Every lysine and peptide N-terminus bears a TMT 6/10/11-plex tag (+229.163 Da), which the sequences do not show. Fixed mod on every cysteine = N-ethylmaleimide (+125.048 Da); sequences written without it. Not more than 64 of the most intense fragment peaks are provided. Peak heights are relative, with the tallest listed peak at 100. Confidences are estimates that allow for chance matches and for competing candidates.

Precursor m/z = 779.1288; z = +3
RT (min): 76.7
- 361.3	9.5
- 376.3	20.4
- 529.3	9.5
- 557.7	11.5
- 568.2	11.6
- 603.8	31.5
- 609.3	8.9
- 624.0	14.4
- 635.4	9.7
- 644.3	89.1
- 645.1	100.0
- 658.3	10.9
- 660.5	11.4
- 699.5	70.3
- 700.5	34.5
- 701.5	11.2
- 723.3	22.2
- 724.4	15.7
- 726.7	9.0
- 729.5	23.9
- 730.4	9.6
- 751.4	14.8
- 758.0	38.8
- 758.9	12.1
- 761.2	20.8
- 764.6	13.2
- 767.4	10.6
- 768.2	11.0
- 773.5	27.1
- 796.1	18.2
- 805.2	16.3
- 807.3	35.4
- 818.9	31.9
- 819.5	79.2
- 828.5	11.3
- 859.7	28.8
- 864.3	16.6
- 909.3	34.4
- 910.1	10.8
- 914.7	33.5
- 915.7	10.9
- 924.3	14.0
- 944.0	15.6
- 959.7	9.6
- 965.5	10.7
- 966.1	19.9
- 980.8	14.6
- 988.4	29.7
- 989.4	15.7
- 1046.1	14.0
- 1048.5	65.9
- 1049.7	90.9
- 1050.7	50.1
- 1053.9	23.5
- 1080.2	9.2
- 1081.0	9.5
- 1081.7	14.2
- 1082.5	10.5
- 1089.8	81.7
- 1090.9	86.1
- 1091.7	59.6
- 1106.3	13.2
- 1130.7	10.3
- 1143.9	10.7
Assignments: 361.3 = b1; 376.3 = y1; 568.2 = b8^2+; 609.3 = b3; 644.3 = y8^2+; 699.5 = y4; 700.5 = y4 M+1; 723.3 = b4; 807.3 = y11^2+; 818.9 = b11^2+; 864.3 = y12^2+; 914.7 = y13^2+; 924.3 = b13^2+; 980.8 = b14^2+; 988.4 = y14^2+; 1048.5 = b7
Likeliest peptide: MFTNPLDSSGKPLLK [0.99]
Mods: only the fixed ones
Chemical formula: C98[13C]12H182N21[15N]3O28S
Mass error: +2.4 ppm

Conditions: Species: Mus musculus. The protease used was trypsin. Instrument = LTQ Orbitrap Velos; fragmentation = CID. Fragment masses are of low resolution, good to about 0.5 m/z.